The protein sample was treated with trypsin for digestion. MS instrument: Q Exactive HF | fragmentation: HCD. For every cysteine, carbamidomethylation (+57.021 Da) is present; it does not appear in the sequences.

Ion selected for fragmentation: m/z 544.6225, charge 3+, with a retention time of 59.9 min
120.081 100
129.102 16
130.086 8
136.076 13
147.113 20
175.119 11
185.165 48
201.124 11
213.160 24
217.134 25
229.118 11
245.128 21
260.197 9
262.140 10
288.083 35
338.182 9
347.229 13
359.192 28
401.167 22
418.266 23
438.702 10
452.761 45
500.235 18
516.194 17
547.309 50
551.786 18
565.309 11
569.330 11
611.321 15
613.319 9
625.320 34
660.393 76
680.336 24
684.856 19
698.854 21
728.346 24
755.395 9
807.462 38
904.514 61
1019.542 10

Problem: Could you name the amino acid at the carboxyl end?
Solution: Lysine, i.e. K.

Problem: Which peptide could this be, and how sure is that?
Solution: VLDGDLDPFIEASLK
Certainty: 99%

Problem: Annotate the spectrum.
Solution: 147.113 -> y1, 260.197 -> y2, 347.229 -> y3, 418.266 -> y4, 547.309 -> y5, 660.393 -> y6, 807.462 -> y7, 904.514 -> y8, 452.761 -> y8++, 1019.542 -> y9, 213.160 -> b2, 500.235 -> b5, 613.319 -> b6, 728.346 -> b7, 129.102 -> y1-H2O, 130.086 -> y1-NH3, 201.124 -> y4-NH3++, 185.165 -> a2, 217.134 -> int(PF-CO), 229.118 -> int(LD), 245.128 -> int(PF), 288.083 -> int(DGD), 401.167 -> int(LDGD), 120.081 -> imm. F

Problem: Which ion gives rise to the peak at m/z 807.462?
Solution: The ion at m/z 807.462 is y7, corresponding to the last 7 residues (FIEASLK), charge 1+.

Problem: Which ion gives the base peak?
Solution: What appears at m/z 120.081 is imm. F, namely the immonium ion of phenylalanine.